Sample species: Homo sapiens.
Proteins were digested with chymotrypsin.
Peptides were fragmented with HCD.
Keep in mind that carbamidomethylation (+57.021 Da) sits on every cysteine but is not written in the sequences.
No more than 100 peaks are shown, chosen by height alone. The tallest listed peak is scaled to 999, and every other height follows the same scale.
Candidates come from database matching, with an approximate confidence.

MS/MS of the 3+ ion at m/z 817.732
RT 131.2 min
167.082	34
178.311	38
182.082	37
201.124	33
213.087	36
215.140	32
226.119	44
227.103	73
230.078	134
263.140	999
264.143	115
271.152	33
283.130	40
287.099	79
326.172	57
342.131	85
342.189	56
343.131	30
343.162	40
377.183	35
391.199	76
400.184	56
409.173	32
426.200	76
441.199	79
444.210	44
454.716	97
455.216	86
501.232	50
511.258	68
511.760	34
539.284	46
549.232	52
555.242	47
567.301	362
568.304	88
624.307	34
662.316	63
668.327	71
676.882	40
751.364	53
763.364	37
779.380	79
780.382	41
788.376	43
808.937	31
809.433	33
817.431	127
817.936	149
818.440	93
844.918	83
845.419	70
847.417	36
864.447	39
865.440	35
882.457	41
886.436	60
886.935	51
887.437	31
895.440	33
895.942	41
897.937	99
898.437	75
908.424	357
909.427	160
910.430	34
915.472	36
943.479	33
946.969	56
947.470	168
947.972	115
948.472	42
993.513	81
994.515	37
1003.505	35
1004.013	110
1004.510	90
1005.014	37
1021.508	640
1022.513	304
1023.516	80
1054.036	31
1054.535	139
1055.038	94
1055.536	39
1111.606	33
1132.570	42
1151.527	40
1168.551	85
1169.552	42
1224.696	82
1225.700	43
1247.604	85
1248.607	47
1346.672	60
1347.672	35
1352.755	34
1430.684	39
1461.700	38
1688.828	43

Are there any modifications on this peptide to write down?
Modifications to report: none.

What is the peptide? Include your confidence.
#1 NRAPQPDELPEVDNLTLDGNPF, probability 99%

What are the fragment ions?
263.140	y2+
1021.508	b9+
567.301	b5+
908.424	b8+
1022.513	b9+ iso1
909.427	b8+ iso1
230.078	internal DN
264.143	y2+ iso1
454.716	b8++
568.304	b5+ iso1
455.216	internal PDEL
1247.604	b11+
342.131	internal PDE
844.918	b15++
993.513	a9+
1023.516	b9+ iso2
287.099	internal DGN
441.199	internal PEVD
779.380	b7+
227.103	internal PE
668.327	internal PEVDNL
845.419	b15++ iso1
511.258	b9++
662.316	y6+
1346.672	b12+
886.436	b16-H2O++
326.172	internal PEV
400.184	internal LDGN
342.189	b3+
549.232	y5+
886.935	b16-H2O++ iso1
555.242	internal PEVDN
1248.607	b11+ iso1
226.119	internal PQ
444.210	internal DNLT
788.376	b14++
1688.828	b15+
895.942	b16++ iso1
780.382	b7+ iso1
343.162	internal DNL
1430.684	y13+
1461.700	b13+
763.364	y7+
994.515	a9+ iso1
213.087	internal PD
1347.672	b12+ iso1
377.183	y3+
1003.505	b9-H2O+
910.430	b8+ iso2
624.307	b11++
511.760	b9++ iso1
895.440	b16++
943.479	b17-NH3++
271.152	b2+
215.140	internal LT
887.437	b16-H2O++ iso2
343.131	internal PDE iso1

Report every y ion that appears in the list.
y2, y3, y5, y6, y7 and y13.

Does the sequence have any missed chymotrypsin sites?
missed=2; after L15 and L17.